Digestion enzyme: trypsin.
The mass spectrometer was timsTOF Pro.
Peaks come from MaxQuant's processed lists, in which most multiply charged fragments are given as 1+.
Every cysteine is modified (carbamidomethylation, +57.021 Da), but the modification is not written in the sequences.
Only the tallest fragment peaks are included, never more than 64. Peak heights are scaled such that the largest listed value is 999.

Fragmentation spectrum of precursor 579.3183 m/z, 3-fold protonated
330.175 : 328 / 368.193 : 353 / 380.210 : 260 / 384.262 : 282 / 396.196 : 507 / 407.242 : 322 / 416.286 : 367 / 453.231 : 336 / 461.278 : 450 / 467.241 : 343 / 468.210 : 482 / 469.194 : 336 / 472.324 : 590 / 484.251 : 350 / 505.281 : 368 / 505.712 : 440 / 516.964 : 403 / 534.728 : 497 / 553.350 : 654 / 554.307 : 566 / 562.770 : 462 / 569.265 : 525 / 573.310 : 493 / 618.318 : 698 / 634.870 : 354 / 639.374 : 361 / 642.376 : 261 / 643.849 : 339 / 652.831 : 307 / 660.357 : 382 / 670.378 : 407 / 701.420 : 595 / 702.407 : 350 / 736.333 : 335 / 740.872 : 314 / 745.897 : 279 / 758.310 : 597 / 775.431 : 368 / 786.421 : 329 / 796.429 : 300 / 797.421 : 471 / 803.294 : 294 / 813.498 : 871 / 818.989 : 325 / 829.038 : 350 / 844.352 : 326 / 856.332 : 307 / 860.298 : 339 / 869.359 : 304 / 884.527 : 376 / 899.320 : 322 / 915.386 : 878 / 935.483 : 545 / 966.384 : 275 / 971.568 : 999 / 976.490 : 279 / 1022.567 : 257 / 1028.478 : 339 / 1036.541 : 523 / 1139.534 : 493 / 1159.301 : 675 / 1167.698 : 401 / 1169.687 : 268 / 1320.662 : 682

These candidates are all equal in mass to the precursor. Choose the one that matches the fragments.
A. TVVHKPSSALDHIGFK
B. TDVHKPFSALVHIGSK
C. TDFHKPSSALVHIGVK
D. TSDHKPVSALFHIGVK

Choice D, TSDHKPVSALFHIGVK.

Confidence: confident, 99%
Peak identities:
mz,ion
407.242,int HIGV
416.286,y4
453.231,b9-H2O^2
553.350,y5
569.265,b5
573.310,p-H2O^3
745.897,b14^2
786.421,b15-H2O^2
813.498,y7
884.527,y8
971.568,y9
1036.541,b10
1167.698,y11
1320.662,b12